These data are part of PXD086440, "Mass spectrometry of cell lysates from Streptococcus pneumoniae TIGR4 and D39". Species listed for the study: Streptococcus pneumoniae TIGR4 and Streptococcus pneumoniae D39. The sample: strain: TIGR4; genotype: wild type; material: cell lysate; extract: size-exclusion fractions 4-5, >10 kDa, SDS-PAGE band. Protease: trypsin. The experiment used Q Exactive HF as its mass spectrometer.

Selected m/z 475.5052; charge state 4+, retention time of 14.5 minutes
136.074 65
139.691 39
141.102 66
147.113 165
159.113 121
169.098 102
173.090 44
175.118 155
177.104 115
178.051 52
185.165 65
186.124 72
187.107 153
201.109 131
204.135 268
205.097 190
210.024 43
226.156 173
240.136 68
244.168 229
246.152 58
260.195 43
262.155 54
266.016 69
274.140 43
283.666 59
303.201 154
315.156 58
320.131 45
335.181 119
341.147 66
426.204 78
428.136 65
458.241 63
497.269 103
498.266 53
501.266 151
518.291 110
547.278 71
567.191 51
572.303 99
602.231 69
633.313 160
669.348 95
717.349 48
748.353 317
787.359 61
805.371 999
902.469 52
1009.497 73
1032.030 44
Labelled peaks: [(147.11, "y1"), (173.09, "a2"), (226.16, "y2-H2O"), (240.14, "b5-H2O++"), (244.17, "y2"), (335.18, "y6++"), (497.27, "b5"), (501.27, "y4"), (572.30, "y5"), (669.35, "y6"), (1009.50, "y9")]
Peptide: AEKPAPAPKPENPAEQPK - 90%
Theoretical neutral mass: 1897.9898 Da
Error: +1.0 ppm
Backbone bonds with an ion: 7 of 17
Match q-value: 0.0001
Protein's organism: Streptococcus pneumoniae
Order taken from the database: A1-A5, P6-K9, P10-N12, E15-Q16